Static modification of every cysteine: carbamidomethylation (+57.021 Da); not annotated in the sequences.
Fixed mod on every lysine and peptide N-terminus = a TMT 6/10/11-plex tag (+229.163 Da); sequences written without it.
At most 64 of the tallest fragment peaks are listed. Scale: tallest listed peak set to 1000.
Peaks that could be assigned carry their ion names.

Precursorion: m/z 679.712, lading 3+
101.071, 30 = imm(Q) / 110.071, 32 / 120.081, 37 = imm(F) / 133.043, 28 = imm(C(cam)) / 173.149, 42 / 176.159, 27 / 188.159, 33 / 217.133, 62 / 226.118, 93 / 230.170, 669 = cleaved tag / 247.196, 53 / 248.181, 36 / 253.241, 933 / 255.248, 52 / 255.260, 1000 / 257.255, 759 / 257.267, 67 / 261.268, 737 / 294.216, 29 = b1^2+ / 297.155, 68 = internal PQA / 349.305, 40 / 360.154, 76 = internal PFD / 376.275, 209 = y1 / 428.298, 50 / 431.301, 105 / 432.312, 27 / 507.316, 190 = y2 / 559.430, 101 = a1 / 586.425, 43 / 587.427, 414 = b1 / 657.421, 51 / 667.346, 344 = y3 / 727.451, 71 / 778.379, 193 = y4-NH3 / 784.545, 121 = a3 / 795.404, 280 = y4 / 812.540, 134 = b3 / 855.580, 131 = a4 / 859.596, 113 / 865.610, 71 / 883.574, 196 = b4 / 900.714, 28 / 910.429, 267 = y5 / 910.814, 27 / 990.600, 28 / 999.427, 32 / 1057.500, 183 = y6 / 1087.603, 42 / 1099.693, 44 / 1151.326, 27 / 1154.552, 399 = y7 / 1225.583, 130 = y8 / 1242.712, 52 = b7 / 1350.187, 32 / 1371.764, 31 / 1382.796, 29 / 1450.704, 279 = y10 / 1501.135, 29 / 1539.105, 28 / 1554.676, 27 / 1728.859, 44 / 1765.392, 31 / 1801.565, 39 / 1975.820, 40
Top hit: KPQAPFDQCMK (high, 99%)
Mods: only the fixed ones | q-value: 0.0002 | Protein: NADH dehydrogenase (Ubiquinone) 1 alpha subcomplex subunit 8 (MGAL_10B040702, A0A8B6DFL9) | Taxon: Mytilus galloprovincialis

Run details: The biological source of the sample is Mytilus galloprovincialis. Sample conditions: run type: fraction series; material: gills; mixed conditions: control, solvent control (acetone) and TDCPP 10 µg/L at 7 and 28 days; extract: high pH reversed-phase peptide fraction; fraction: fraction 7. Protease: trypsin. Run on LTQ Orbitrap Elite.